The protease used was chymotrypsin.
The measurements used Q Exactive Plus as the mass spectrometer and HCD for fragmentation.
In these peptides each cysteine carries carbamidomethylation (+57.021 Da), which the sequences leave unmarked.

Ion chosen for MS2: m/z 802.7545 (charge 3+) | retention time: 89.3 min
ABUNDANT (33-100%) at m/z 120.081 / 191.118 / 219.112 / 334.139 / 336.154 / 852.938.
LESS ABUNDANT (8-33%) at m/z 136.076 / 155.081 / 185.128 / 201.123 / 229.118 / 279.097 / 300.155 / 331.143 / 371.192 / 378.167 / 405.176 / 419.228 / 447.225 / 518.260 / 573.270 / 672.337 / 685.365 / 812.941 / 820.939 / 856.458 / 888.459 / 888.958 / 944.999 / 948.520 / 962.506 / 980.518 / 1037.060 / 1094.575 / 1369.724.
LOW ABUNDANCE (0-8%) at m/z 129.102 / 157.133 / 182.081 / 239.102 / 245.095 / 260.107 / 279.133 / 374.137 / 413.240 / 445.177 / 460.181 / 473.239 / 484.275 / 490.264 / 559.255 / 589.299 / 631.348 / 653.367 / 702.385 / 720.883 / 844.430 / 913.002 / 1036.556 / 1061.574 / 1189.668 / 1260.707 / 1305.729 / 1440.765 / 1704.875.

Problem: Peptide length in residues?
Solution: Residues: 22.

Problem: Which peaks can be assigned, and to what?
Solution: y1 +Y at 182.08, y2 +G at 239.10, y3 +P at 336.15, y8 at 962.51, y9 +V at 1061.57, y10 +K at 1189.67, y11 +A at 1260.71, y15 at 1704.88, y15++ at 852.94, y16++ +A at 888.46, y17++ +L at 945.00, y18++ +A at 980.52, y19++ +I at 1037.06, y20++ +D at 1094.58, b2 +FA at 219.11, b3 +D at 334.14, b4 +I at 447.23, b5 +A at 518.26, b6 +L at 631.35, b7 +A at 702.39, y8-NH3++ at 473.24, y15-CH4SO++ at 820.94, y15-NH3++ at 844.43, y16-CH4SO++ at 856.46, y17-CH4SO++ at 913.00, y18-CH4SO++ at 948.52, a2 at 191.12, a4 at 419.23, a5 at 490.26, int(PG) at 155.08, int(IA-CO) at 157.13, int(IA) at 185.13, int(DI-CO) at 201.12, int(DI) at 229.12, int(PM[Oxidation]) at 245.10, int(ADI) at 300.16, int(ADIA) at 371.19, int(PM[Oxidation]E) at 374.14, int(DIAL) at 413.24, int(APM[Oxidation]E) at 445.18, Imm-F at 120.08, Imm-Y at 136.08, y16++ iso1 at 888.96

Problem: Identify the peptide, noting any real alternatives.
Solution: {"FADIALAPM[Oxidation]EAAKVRIQTQPGY": "99%"}

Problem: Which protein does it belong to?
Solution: Solute carrier family 25 member 3 (SLC25A3, Q00325), residues 175 to 196.

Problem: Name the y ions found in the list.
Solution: y1, y2, y3, y8, y9, y10, y11, y15, y16, y17, y18, y19 and y20.

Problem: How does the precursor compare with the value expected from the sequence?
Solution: With a calculated m/z of 802.7544, the error comes to +0.1 ppm.